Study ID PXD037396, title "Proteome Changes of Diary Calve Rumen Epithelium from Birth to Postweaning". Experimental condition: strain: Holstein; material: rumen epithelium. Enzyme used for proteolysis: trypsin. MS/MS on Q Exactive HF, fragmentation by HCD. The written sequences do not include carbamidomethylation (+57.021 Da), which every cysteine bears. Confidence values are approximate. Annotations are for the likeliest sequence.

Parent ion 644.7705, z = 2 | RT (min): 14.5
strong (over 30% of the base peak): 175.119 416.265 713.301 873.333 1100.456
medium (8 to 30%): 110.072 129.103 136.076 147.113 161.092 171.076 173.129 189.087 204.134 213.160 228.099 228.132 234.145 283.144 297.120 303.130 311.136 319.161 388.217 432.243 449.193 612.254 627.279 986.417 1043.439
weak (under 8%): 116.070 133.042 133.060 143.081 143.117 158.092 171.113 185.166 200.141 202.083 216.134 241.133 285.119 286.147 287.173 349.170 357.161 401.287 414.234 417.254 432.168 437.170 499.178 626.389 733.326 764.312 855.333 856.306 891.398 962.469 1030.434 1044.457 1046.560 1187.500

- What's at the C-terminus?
  R (arginine).

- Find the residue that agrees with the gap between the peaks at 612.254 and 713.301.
  gap=101.047; residue=threonine (T); residue mass=101.048

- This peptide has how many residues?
  The peptide has 11 residues.

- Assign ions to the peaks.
  Imm-C(cam) = 133.04, Imm-Y = 136.08, internal-GI-28 = 143.12, y1-17 = 158.09, a2 = 161.09, b2-18 = 171.08, internal-GI = 171.11, y1 = 175.12, b2 = 189.09, internal-SGG = 202.08, b3-18 = 228.10, internal-GGI = 228.13, b4-18 = 285.12, b4 = 303.13, y3-17 = 432.17, y6(2+) = 437.17, y3 = 449.19, y4 = 612.25, y5 = 713.30, y6-17 = 856.31, y6 = 873.33, y7 = 986.42, y8 = 1043.44, y9 = 1100.46, y10 = 1187.50

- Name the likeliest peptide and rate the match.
  TSGGICTYCNR
Probability correct: 99%

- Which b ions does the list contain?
  b2 and b4.

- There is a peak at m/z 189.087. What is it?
  m/z 189.087 is identified as b2, representing the first 2 residues (TS), charge 1+.

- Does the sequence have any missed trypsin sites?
  The peptide contains none.

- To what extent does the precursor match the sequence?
  The m/z calculates to 644.7741, so the error is -5.6 ppm.